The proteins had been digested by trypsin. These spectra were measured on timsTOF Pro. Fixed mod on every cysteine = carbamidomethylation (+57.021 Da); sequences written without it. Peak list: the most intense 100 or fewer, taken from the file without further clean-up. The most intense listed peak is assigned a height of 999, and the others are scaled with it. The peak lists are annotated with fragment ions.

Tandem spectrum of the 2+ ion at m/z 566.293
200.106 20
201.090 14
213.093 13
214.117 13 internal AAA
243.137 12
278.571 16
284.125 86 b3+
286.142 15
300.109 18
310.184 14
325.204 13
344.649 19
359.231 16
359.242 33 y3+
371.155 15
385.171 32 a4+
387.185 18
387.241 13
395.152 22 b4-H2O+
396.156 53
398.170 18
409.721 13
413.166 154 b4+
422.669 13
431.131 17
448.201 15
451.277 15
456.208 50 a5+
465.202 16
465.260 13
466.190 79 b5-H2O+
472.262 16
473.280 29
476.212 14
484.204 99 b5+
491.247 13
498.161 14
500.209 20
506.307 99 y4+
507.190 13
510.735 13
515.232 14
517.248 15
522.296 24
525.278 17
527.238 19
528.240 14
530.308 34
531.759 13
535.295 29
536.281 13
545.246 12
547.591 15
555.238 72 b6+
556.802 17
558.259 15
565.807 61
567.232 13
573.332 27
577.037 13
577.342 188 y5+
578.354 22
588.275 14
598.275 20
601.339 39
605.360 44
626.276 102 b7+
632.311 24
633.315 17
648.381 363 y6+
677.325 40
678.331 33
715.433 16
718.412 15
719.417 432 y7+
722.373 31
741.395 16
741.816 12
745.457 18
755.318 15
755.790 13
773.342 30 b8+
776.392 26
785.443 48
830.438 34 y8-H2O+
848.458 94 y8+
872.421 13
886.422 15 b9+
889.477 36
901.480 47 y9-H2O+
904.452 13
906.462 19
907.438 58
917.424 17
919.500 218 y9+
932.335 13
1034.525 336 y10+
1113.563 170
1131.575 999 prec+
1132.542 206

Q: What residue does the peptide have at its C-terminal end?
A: R = arginine.

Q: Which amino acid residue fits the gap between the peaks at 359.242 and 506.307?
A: The residue mass of phenylalanine (F) is 147.068, which matches the gap of 147.065.

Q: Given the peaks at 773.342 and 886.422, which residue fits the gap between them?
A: The match is leucine or isoleucine (L/I): gap 113.080, residue mass 113.084.

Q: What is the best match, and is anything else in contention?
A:
- PDAEAAAFLAR (99%)

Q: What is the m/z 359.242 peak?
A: m/z 359.242, ion y3+, the last 3 residues (LAR), charge 1+.